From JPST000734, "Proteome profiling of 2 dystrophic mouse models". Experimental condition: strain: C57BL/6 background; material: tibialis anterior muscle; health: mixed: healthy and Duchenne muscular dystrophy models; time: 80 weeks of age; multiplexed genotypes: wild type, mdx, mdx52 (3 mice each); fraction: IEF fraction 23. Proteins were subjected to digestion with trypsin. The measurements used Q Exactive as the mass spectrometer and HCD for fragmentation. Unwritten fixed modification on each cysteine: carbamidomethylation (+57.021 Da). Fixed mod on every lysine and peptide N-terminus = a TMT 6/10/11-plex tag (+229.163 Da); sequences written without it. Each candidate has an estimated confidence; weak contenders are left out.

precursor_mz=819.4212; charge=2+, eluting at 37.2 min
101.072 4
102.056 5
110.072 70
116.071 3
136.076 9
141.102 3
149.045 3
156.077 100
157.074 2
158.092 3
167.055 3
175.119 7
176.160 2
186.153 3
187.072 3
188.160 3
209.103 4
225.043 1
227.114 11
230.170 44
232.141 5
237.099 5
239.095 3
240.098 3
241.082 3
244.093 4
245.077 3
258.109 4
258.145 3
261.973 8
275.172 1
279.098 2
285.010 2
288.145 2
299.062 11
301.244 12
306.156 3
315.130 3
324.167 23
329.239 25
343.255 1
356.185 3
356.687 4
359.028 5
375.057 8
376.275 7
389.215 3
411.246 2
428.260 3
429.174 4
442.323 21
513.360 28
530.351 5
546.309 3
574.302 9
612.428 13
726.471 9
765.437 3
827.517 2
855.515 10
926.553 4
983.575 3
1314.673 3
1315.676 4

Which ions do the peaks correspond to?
{"156.077": "y1 +H", "227.114": "y2 +A", "324.167": "y3 +P", "329.239": "b1 +V", "442.323": "b2 +L", "513.360": "b3 +A", "612.428": "b4 +V", "726.471": "b5 +N", "855.515": "b6 +E", "926.553": "b7 +A", "983.575": "b8 +G", "1314.673": "b11 +ESD", "209.103": "y2-H2O", "306.156": "y3-H2O", "301.244": "a1", "827.517": "a6", "187.072": "int GE", "240.098": "int EAG-H2O", "244.093": "int NE", "258.109": "int EAG", "315.130": "int NEA", "102.056": "Imm-E", "110.072": "Imm-H", "230.170": "whole tag", "1315.676": "b11 isotope"}

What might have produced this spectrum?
{"VLAVNEAGESDPAH": "confident"}